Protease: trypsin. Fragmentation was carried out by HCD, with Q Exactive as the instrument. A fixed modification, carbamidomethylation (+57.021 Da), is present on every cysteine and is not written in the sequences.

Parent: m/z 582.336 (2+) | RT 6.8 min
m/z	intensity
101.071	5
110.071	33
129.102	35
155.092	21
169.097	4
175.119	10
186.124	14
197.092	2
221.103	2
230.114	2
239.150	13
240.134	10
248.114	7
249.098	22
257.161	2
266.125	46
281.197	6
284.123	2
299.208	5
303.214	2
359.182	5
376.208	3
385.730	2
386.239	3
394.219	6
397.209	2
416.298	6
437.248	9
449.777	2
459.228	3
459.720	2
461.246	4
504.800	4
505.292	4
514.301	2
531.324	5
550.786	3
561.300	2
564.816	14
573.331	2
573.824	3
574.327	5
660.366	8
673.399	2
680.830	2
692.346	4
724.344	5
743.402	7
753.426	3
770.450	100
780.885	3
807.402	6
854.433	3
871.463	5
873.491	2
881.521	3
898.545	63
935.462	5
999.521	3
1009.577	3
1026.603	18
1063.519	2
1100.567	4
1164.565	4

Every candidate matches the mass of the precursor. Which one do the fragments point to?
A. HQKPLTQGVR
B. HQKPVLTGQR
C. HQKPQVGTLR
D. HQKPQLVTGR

B, sequence HQKPVLTGQR. Matching the b and y ions to the spectrum gives 9 for A, 11 for B, 9 for C and 9 for D.

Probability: 99%
Labelled peaks: 175.119 y1, 461.246 y4, 574.327 y5, 673.399 y6, 770.450 y7, 385.730 y7++, 898.545 y8, 449.777 y8++, 1026.603 y9, 266.125 b2, 394.219 b3, 753.426 y7-NH3, 881.521 y8-NH3, 1009.577 y9-NH3, 504.800 y9-H2O++, 505.292 y9-NH3++, 248.114 b2-H2O, 249.098 b2-NH3, 376.208 b3-H2O, 573.331 p-H2O++, 573.824 p-NH3++, 257.161 int. QK, 101.071 immonium Q, 110.071 immonium H